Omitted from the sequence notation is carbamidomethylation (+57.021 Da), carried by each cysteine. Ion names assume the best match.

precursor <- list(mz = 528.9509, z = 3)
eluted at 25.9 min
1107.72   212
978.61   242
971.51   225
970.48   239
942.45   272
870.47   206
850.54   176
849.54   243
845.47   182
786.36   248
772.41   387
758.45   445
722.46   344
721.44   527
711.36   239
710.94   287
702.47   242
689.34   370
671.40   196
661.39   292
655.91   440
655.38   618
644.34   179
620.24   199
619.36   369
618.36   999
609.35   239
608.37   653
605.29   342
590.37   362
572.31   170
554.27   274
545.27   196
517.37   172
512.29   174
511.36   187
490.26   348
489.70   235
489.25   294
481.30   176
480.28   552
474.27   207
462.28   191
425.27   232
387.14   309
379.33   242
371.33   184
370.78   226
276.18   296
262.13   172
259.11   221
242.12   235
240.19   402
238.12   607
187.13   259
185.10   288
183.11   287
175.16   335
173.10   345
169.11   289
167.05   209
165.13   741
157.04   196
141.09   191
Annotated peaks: y1+ +R (175.16), y3+ +FG (379.33), y4+ +T (480.28), y5+ +K (608.37), y6+ +L (721.44), y7+ +K (849.54), y7++ (425.27), y8+ +E (978.61), y8++ (490.26), y9+ +E (1107.72), y9++ (554.27), y10++ +T (605.29), y11++ +T (655.38), b2+ +FQ (276.18), b8++ (489.25), y4-H2O+ (462.28), b2-NH3+ (259.11), y4+ 13C (481.30), y5+ 13C (609.35)
Best match: FQTTEEKLKTFGR
Reliability: 99%
Modified residues: none
Theoretical neutral mass: 1583.8308 Da
Error: +0.1 ppm
Bonds covered: 10 of 12
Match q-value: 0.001

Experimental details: Species: Chlamydomonas reinhardtii. Recorded for this sample: material: cells; genotype: expressing Venus-3xFLAG-tagged chloroplast protein; treatment: anti-FLAG affinity purification; medium: TP medium, air bubbling, 150 umol photons m-2 s-1 light; extract: FLAG pull-down eluate, in-gel tryptic digest. Digestion protease: trypsin. Tandem mass spectra were obtained on Orbitrap Fusion Lumos. Low-resolution MS/MS; allow 0.5 m/z on fragment masses.